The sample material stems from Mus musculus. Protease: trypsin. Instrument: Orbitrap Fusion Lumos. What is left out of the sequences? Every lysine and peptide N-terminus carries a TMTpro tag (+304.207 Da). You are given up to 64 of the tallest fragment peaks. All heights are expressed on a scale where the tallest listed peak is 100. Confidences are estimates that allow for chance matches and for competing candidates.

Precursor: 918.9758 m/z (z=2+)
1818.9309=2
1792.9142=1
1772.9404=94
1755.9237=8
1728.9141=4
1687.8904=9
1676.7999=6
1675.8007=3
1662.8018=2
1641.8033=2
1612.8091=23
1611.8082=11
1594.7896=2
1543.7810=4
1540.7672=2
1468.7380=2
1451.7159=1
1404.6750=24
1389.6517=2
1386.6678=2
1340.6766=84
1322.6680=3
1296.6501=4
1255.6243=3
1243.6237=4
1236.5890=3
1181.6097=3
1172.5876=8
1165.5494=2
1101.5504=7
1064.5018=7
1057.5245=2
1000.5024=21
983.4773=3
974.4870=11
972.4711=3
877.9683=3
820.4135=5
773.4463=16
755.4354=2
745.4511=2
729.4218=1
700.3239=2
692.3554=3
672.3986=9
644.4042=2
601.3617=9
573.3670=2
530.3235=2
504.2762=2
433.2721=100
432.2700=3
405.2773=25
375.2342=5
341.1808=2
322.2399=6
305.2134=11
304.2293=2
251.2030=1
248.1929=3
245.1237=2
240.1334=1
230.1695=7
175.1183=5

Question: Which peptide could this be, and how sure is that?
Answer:
- QPAATPM[Oxidation]QTSELSR: near certain, 99%

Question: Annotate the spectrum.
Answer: y1 at 175.1183 | y3 at 375.2342 | y4 at 504.2762 | y6 at 692.3554 | y7 at 820.4135 | y9 at 1064.5018 | y10 at 1165.5494 | y11 at 1236.5890 | y13 at 1404.6750 | b1 at 433.2721 | b2 at 530.3235 | b3 at 601.3617 | b4 at 672.3986 | b5 at 773.4463 | y2-NH3 at 245.1237 | y10-CH4SO at 1101.5504 | y11-CH4SO at 1172.5876 | y12-CH4SO at 1243.6237 | y13-CH4SO at 1340.6766 | y13-H2O at 1386.6678 | b5-H2O at 755.4354 | b7-NH3 at 1000.5024 | a1 at 405.2773 | a3 at 573.3670 | a4 at 644.4042 | a5 at 745.4511 | internal PAA at 240.1334 | internal PAAT at 341.1808 | cleaved tag at 305.2134

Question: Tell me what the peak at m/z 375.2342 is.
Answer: It is y3 at m/z 375.2342: the last 3 residues (LSR), charge 1+.

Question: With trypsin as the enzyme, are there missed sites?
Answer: Zero.

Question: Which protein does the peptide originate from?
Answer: PGC-1 and ERR-induced regulator in muscle protein 1 (Perm1, Q149B8), residues 690 to 703.

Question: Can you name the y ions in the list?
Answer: y1, y3, y4, y6, y7, y9, y10, y11 and y13.